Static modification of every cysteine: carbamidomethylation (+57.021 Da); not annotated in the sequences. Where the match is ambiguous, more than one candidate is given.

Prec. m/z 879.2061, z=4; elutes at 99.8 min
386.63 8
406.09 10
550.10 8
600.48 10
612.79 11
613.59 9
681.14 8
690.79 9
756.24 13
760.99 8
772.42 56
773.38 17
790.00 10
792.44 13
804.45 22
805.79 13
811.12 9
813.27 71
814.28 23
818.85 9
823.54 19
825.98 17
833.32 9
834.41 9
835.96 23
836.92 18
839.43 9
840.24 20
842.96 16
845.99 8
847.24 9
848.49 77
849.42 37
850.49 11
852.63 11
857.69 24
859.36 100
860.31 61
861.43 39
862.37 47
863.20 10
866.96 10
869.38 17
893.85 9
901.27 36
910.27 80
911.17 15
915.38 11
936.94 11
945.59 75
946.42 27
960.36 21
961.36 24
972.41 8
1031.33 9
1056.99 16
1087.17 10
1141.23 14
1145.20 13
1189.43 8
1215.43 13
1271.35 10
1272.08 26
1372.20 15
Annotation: 386.63 y8^2 | 406.09 y4 | 756.24 b15^2 | 772.42 y8 | 773.38 y8+i | 813.27 b16^2 or b8-NH3 | 839.43 b17-H2O^2 | 848.49 b17^2 | 859.36 y9 | 860.31 y9+i | 901.27 b9 | 910.27 y18^2 | 945.59 y19^2 | 972.41 y10 | 1141.23 b23^2 | 1272.08 b25^2
Top hit: VKGTTDDLANVILGNLAPGNDDSFNISPVAVTASK
Assignment confidence: probable, 90%
Other contenders: -
Modified residues: none
Theoretical neutral mass: 3512.7999 Da
Mass error: -1.3 ppm
Bonds covered: 9 of 34
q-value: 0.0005
Precursor neutral mass: 3512.795 Da
Order taken from the database: V1-A9, N10-N15, P18-S23, F24-N25, P28-V31, T32-K35

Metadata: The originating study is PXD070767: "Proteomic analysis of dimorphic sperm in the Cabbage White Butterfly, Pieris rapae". The sample material stems from Pieris rapae rapae. Sample conditions: health: wild-caught adult male. Proteins were digested with trypsin. The instrument was Orbitrap Fusion Lumos, and the fragmentation method was CID. The fragment scans are low resolution (about ±0.5 m/z).